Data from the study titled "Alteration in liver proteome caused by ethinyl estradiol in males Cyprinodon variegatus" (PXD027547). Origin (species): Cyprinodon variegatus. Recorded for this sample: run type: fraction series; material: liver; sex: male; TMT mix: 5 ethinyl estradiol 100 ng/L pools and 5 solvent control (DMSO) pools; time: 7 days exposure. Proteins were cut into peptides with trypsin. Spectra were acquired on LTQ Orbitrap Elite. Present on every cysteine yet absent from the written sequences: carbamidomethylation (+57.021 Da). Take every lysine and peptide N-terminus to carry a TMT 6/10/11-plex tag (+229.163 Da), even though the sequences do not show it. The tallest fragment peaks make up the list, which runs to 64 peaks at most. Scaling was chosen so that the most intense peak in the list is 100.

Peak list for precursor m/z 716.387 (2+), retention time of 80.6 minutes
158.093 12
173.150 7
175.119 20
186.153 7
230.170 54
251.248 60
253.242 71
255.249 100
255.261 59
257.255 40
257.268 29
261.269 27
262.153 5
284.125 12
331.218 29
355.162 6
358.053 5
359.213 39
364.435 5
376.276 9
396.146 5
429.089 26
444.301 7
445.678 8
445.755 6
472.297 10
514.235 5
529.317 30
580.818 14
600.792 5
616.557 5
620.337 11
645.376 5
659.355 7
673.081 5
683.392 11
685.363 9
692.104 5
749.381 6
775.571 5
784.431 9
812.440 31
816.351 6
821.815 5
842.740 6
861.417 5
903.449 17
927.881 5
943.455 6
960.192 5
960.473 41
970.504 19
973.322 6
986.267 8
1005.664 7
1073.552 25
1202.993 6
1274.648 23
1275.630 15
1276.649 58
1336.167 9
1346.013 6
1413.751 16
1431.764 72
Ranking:
* ELGPGEASISSR (confidence 99%)
PTMs: only the fixed ones | Elemental formula: C57[13C]4H103N16[15N]O22 | Explained intensity: 39% | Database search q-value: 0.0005 | Taxon: Cyprinodon variegatus | Precursor neutral mass: 1430.759 Da | Order not shown by the fragments: P4-G5, A7-S8, I9-S10
Peak identities: 158.093 y1-17, 175.119 y1, 230.170 cleaved tag, 262.153 y2, 284.125 int PGE, 331.218 a1, 355.162 int PGEA, 359.213 b1, 444.301 a2, 472.297 b2, 529.317 b3, 620.337 y6, 683.392 b5, 749.381 y7, 812.440 b6, 903.449 y9, 943.455 y10-17, 960.473 y10, 970.504 b8, 1073.552 y11, 1431.764 p